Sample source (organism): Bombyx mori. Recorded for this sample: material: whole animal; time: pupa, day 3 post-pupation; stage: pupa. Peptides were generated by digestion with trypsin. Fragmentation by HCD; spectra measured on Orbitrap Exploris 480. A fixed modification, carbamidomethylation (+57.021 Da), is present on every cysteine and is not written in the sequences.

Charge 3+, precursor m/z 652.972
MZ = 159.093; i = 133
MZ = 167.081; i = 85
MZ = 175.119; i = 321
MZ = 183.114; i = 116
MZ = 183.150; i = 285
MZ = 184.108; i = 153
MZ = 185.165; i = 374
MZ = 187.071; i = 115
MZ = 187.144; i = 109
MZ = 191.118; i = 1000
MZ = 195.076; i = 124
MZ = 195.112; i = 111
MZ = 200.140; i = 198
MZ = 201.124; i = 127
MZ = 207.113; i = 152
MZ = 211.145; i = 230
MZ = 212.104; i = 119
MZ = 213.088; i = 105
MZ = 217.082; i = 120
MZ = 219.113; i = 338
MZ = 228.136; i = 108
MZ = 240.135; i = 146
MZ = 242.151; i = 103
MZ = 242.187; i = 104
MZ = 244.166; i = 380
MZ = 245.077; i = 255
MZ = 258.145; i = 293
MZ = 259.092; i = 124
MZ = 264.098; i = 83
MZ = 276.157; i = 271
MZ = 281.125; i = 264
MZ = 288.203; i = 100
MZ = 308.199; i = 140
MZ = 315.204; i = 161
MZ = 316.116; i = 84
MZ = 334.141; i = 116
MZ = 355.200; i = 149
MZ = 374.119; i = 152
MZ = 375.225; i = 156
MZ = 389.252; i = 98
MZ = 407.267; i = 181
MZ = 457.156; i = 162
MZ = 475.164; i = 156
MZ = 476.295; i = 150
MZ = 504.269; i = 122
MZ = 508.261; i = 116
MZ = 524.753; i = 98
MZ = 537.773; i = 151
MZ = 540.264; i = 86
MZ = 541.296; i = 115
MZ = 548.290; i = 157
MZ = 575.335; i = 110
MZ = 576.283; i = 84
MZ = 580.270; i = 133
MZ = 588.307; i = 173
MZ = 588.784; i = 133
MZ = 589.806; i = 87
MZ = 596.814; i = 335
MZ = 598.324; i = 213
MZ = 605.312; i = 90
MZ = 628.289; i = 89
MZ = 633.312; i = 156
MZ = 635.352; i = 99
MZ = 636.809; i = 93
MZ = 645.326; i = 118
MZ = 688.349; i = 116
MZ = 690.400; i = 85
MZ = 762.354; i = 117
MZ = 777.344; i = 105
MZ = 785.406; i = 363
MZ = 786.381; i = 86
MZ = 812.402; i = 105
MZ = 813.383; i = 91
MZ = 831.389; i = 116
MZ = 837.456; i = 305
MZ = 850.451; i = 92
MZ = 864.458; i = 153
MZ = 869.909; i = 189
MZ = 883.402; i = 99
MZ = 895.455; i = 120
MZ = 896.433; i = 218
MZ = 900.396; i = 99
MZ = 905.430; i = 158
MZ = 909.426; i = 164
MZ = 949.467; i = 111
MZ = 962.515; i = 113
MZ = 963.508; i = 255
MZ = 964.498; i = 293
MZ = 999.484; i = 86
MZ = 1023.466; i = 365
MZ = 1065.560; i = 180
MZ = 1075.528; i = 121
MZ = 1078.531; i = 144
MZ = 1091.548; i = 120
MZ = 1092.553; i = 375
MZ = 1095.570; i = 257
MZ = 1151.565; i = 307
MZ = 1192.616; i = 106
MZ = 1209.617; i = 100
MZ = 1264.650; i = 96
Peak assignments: a2 at 191.118, b2 at 219.113, y2-H2O at 258.145, y2 at 276.157, internal ADE at 316.116, b3 at 334.141, internal DEE at 374.119, y3 at 375.225, y4 at 504.269, b9^2+ at 524.753, y9^2+ at 576.283, y5 at 633.312, y6 at 762.354, y13^2+ at 812.402, y14^2+ at 869.909, y15^2+ at 905.430, y7 at 909.426, y8 at 1023.466, y9 at 1151.565, y10 at 1264.650
Candidate: FADEETIKNFEEEVEK (confident, 99%)
Molecular formula: C86H129N19O33 | Matched intensity: 26% | Backbone bonds with an ion: 12 of 15 | Organism: Bombyx mori | Neutral mass: 1955.894 Da